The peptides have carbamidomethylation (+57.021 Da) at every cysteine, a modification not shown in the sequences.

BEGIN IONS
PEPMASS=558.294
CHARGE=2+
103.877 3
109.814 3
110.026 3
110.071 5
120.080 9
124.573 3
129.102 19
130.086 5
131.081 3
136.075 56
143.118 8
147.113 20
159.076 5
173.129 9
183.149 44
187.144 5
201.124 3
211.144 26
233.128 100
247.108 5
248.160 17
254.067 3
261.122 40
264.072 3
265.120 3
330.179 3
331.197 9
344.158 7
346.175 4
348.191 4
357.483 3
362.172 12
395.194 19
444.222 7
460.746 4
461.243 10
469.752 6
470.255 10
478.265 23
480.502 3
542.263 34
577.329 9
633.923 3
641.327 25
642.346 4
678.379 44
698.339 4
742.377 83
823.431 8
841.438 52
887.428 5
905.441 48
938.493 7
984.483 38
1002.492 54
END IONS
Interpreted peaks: [(147.113, "y1"), (248.160, "y2"), (395.194, "y3"), (542.263, "y4"), (641.327, "y5"), (742.377, "y6"), (905.441, "y7"), (1002.492, "y8"), (211.144, "b2"), (129.102, "y1-H2O"), (130.086, "y1-NH3"), (331.197, "y3-CH4SO"), (478.265, "y4-CH4SO"), (577.329, "y5-CH4SO"), (678.379, "y6-CH4SO"), (841.438, "y7-CH4SO"), (887.428, "y7-H2O"), (444.222, "y7-H2O 2+"), (938.493, "y8-CH4SO"), (984.483, "y8-H2O"), (183.149, "a2"), (173.129, "internal-TV-CO"), (201.124, "internal-TV"), (233.128, "internal-PY-CO"), (247.108, "internal-YT-H2O"), (261.122, "internal-PY"), (265.120, "internal-YT"), (330.179, "internal-TVF-H2O"), (344.158, "internal-PYT-H2O"), (348.191, "internal-TVF"), (362.172, "internal-PYT"), (120.080, "F immonium"), (136.075, "Y immonium")]
Candidate sequences:
1. LPYTVFM(+15.99)TK: 0.99
Molecular formula: C53H82N10O14S | Calculated monoisotopic mass: 1114.5733 Da | Matched intensity: 89% | Bond coverage: 8 of 8 | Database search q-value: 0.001

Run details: Cleaved with trypsin. These spectra were measured on Q Exactive. The software merged each recognised isotope cluster into one peak at charge 1.